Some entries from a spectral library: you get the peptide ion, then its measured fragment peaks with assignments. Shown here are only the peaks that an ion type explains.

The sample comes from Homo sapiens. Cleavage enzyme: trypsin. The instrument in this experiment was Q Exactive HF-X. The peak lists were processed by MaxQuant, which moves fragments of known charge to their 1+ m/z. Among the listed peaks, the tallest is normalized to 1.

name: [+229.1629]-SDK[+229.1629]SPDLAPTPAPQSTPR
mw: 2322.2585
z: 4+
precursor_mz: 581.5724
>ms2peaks
101.071 [0.016] immonium Q
112.087 [0.049] immonium R-NH3
158.092 [0.016] y1-NH3
175.119 [0.258] y1
230.170 [0.228] intact tag
255.145 [0.031] y2-NH3
326.171 [0.020] internal PDL
432.229 [0.025] b2
460.251 [0.069] y4
588.309 [0.061] y5
668.336 [0.035] y6-NH3
685.362 [0.451] y6
756.399 [0.043] y7
853.453 [0.197] y8
876.519 [0.060] b4
1051.552 [0.026] y10
1070.585 [0.016] b6-H2O
1088.599 [1.000] b6
1201.683 [0.413] b7
1244.725 [0.086] a8
1272.721 [0.524] b8
1442.829 [0.016] a10
1452.809 [0.060] b10-H2O
1470.822 [0.053] b10
Conf.: high, 99%

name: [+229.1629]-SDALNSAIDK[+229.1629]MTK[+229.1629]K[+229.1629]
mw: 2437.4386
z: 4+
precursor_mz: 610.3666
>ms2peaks
104.053 [0.206] immonium M
230.170 [1.000] intact tag
317.202 [0.039] b1
376.275 [0.350] y1
432.229 [0.297] b2
475.270 [0.041] a3
503.266 [0.218] b3
588.352 [0.028] a4
616.351 [0.126] b4
730.391 [0.077] b5
817.425 [0.045] b6
888.462 [0.046] b7
965.619 [0.075] y4
1116.569 [0.084] b9
1322.877 [0.200] y5
1437.902 [0.045] y6
1709.056 [0.026] y9
1823.093 [0.043] y10
2438.442 [0.080] p
Conf.: high, 99%

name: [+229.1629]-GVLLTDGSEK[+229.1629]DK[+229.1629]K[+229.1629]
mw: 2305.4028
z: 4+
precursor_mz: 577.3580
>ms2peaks
230.170 [0.158] intact tag
287.193 [0.021] b1
358.266 [0.012] a2
376.276 [0.041] y1
386.260 [0.038] b2
499.344 [0.063] b3
612.431 [0.018] b4
733.534 [0.071] y2
828.504 [0.066] b6
1205.818 [0.015] y4
1478.915 [0.281] y7
1573.880 [0.173] b11
1593.944 [0.021] y8
1694.992 [0.045] y9
1808.073 [0.039] y10
1921.156 [0.023] y11
2306.415 [1.000] p
Conf.: high, 99%

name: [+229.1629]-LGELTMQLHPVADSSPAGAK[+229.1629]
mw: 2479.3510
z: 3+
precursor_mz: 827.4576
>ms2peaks
101.071 [0.073] immonium Q
104.053 [0.122] immonium M
110.071 [1.000] immonium H
169.097 [0.019] internal PA
169.133 [0.187] internal PV-CO
197.128 [0.122] internal PV
223.155 [0.051] internal LH-CO
226.118 [0.023] internal PAG
230.170 [0.411] intact tag
235.119 [0.068] internal HP
242.150 [0.013] internal QL
251.150 [0.021] internal LH
260.106 [0.069] internal MQ
268.165 [0.069] internal PVA
315.259 [0.035] a1
334.187 [0.024] internal HPV
336.715 [0.053] y5^2
343.254 [0.071] b1
361.154 [0.024] internal TMQ
376.275 [0.245] y1
383.192 [0.120] internal PVAD
400.275 [0.018] b2
447.313 [0.074] y2
470.224 [0.018] internal PVADS
501.323 [0.022] a3
504.334 [0.244] y3
529.318 [0.126] b3
557.256 [0.019] internal PVADSS
575.371 [0.086] y4
614.407 [0.013] a4
642.403 [0.168] b4
672.424 [0.599] y5
724.911 [0.048] b11^2
725.441 [0.179] b5-H2O
743.450 [0.425] b5
759.457 [0.136] y6
846.490 [0.283] y7
856.480 [0.116] b6-H2O
874.491 [0.255] b6
961.515 [0.140] y8
974.555 [0.124] a7
984.538 [0.014] b7-H2O
1002.549 [0.805] b7
1014.541 [0.016] y9-H2O
1032.552 [0.217] y9
1087.638 [0.075] a8
1098.598 [0.015] b8-NH3
1115.633 [0.575] b8
1131.620 [0.074] y10
1210.666 [0.025] y11-H2O
1224.698 [0.140] a9
1228.673 [0.470] y11
1252.691 [0.272] b9
1347.722 [0.079] y12-H2O
1349.744 [0.066] b10
1365.734 [0.051] y12
1634.880 [0.063] b13
1721.909 [0.020] b14
1790.932 [0.019] b15-H2O
1808.948 [0.017] b15
Conf.: high, 99%